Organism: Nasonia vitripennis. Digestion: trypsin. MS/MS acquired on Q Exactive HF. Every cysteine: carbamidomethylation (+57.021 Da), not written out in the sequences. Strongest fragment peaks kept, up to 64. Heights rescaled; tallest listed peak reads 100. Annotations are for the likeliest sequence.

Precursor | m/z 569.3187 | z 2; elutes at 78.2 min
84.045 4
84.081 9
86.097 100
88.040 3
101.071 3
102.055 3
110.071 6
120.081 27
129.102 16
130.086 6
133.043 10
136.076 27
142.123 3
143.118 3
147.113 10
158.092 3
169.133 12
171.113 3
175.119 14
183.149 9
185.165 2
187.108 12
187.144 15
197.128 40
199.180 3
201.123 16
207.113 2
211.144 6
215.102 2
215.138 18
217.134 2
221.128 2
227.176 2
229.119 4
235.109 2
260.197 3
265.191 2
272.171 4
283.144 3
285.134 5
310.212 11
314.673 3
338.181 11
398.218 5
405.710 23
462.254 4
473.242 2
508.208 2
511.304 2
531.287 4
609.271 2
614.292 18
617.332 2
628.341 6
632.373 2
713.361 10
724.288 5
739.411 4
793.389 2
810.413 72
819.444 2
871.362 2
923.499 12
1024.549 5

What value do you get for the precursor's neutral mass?
It comes to 1136.623 Da, via (m/z − 1.00728) × 2.

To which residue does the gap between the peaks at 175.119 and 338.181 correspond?
The separation is 163.062, consistent with tyrosine (Y) at residue mass 163.063.

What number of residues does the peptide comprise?
9 residues in total.

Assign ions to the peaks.
175.12,y1 +R
338.18,y2 +Y
614.29,y4 +FE
713.36,y5 +V
810.41,y6 +P
405.71,y6++
923.50,y7 +L
462.25,y7++
1024.55,y8 +T
215.14,b2 +IT
158.09,y1-NH3
793.39,y6-NH3
197.13,b2-H2O
310.21,b3-H2O
187.14,a2
183.15,internal LP-CO
211.14,internal LP
473.24,internal PVFE
84.05,Imm-E-H2O
86.10,Imm-L/I
102.06,Imm-E
120.08,Imm-F
136.08,Imm-Y

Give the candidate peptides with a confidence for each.
ITLPVFEYR [99%]
Likely interfering peptide: FHIILDPFDCSSQK, charge 3, m/z 569.61; its peaks: y1 147.11, b2 285.13, b3 398.22, b4 511.30, y6 724.29, b6 739.41, y7 871.36